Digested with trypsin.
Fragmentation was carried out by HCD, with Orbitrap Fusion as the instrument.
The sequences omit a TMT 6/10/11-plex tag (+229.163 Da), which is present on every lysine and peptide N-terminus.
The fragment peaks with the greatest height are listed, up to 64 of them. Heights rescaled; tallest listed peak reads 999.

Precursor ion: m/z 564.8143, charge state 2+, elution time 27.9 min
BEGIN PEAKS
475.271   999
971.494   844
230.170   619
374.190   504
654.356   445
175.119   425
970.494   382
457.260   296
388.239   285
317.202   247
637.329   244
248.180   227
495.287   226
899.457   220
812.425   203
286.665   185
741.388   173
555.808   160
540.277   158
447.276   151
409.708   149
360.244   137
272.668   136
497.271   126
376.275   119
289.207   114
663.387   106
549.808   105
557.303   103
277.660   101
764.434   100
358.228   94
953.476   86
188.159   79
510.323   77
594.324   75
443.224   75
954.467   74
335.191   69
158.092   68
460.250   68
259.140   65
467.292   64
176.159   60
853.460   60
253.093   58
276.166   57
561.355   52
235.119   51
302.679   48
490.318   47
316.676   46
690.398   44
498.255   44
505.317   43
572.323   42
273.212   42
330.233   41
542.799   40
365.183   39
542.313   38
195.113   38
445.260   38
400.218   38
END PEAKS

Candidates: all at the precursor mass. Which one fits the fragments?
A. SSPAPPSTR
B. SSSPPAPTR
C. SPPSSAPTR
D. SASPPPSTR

D. Ion types: b and y; matched: 8 for A, 5 for B, 5 for C and 12 for D.

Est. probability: 0.99
Ions assigned: {"158.092": "y(1)-NH3", "175.119": "y(1)", "195.113": "internal PP", "230.170": "whole tag", "259.140": "y(2)-NH3", "276.166": "y(2)", "289.207": "a(1)", "317.202": "b(1)", "360.244": "a(2)", "388.239": "b(2)", "443.224": "y(4)-NH3", "447.276": "a(3)", "457.260": "b(3)-H2O", "460.250": "y(4)", "475.271": "b(3)", "540.277": "y(5)-NH3", "555.808": "prec-H2O²⁺", "557.303": "y(5)", "572.323": "b(4)", "637.329": "y(6)-NH3", "654.356": "y(6)", "741.388": "y(7)", "812.425": "y(8)", "853.460": "b(7)"}